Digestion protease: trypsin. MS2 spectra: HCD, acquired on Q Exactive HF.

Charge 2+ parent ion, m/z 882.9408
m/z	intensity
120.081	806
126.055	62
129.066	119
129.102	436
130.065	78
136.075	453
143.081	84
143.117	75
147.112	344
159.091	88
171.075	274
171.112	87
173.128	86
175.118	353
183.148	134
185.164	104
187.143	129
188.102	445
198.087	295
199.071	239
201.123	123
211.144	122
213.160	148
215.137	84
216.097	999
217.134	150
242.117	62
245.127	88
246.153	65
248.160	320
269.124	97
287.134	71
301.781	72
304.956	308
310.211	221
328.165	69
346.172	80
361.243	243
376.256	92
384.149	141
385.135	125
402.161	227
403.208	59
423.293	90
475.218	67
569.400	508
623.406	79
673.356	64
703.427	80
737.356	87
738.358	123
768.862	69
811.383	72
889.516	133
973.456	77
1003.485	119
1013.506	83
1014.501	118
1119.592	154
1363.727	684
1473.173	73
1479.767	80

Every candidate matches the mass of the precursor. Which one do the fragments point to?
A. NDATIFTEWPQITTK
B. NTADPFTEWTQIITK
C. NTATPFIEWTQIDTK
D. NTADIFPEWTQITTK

Best fit: B

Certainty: 99%
Ion assignments:
120.081,imm(F)
129.102,y1-18
147.112,y1
159.091,imm(W)
187.143,int IT-28
188.102,a2
198.087,b2-18
199.071,b2-17
215.137,int IT
216.097,b2
217.134,int PF-28
245.127,int PF
248.160,y2
269.124,b3-18
287.134,b3
361.243,y3
384.149,b4-18
385.135,b4-17
402.161,b4
475.218,int PFTE
673.356,y11-18^2
703.427,y6
889.516,y7
1119.592,y9
1363.727,y11